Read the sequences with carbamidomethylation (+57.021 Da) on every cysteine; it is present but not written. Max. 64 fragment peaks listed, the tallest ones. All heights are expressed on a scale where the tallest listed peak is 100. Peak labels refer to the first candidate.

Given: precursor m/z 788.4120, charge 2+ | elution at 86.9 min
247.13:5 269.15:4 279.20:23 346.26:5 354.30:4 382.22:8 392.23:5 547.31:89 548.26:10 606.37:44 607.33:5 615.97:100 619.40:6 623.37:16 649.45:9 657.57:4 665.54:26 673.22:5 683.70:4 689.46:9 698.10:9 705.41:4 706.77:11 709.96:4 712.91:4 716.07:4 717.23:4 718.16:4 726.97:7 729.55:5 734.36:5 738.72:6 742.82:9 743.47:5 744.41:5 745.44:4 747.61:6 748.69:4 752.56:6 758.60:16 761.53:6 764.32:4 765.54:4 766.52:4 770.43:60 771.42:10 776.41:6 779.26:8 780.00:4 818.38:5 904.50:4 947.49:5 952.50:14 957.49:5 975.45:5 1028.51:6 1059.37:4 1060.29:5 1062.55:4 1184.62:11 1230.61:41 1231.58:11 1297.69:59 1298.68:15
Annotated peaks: 279.20 y2, 392.23 y3, 619.40 y5, 818.38 y7, 947.49 y8, 1062.55 y9, 1230.61 y11, 615.97 y11++, 665.54 y12++, 247.13 b2, 346.26 b3, 957.49 b9, 1028.51 b10, 1184.62 b11, 1297.69 b12, 649.45 b12++, 698.10 b13++, 779.26 p-H2O++, 1231.58 y11 isotope, 1298.68 b12 isotope
Best match: FVVPADEAQARIPY, secure
Molecular formula: C73H110N18O21 | Protein: 5'-3' exonuclease PLD3 (PLD3, Q8IV08) | Position in protein: 398-411 | Observed mass: 1574.809 Da

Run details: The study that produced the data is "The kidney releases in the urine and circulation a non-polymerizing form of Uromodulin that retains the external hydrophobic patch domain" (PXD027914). The sample comes from Homo sapiens. Protease: chymotrypsin. Fragmentation mode: CID. MS2 resolution: low (0.5 m/z tolerance).